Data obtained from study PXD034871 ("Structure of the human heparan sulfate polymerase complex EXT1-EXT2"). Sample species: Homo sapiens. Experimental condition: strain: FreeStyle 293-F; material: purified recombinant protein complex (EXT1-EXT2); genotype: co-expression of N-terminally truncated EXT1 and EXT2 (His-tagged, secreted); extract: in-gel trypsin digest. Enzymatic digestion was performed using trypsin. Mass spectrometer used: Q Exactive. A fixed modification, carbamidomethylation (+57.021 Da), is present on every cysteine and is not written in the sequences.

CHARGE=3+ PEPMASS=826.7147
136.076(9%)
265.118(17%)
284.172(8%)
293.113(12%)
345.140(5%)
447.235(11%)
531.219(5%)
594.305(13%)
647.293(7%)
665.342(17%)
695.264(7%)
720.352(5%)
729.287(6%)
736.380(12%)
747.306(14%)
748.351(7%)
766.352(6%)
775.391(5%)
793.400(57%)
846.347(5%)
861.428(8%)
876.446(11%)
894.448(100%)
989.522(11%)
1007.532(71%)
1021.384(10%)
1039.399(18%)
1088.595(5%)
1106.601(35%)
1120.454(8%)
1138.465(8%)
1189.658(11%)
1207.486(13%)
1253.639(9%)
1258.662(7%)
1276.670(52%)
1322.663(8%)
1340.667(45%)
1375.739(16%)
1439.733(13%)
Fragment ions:
- 284.172: y2 +HK
- 447.235: y3 +Y
- 594.305: y4 +F
- 665.342: y5 +A
- 736.380: y6 +A
- 793.400: y7 +G
- 894.448: y8 +T
- 1007.532: y9 +L
- 1106.601: y10 +V
- 1253.639: y11 +M[Oxidation]
- 1340.667: y12 +S
- 1439.733: y13 +V
- 293.113: b2 +YE
- 695.264: b5 +SEW
- 1039.399: b8 +TNE
- 1138.465: b9 +V
- 989.522: y9-H2O
- 1088.595: y10-H2O
- 1276.670: y12-CH4SO
- 1322.663: y12-H2O
- 1375.739: y13-CH4SO
- 1021.384: b8-H2O
- 1120.454: b9-H2O
- 1207.486: b10-H2O
- 265.118: a2
- 345.140: TNE internal
- 531.219: EWTN internal
- 136.076: Y immonium
Proposed peptide: YESEWTNEVSM[Oxidation]VLTGAAFYHK (prob. 99%)
Modified residues: oxidation on M11 | Chemical formula: C112H160N26O36S | Calculated mass: 2477.1209 Da | Bonds covered: 14 of 20 | Protein's organism: Homo sapiens | Measured neutral mass: 2477.122 Da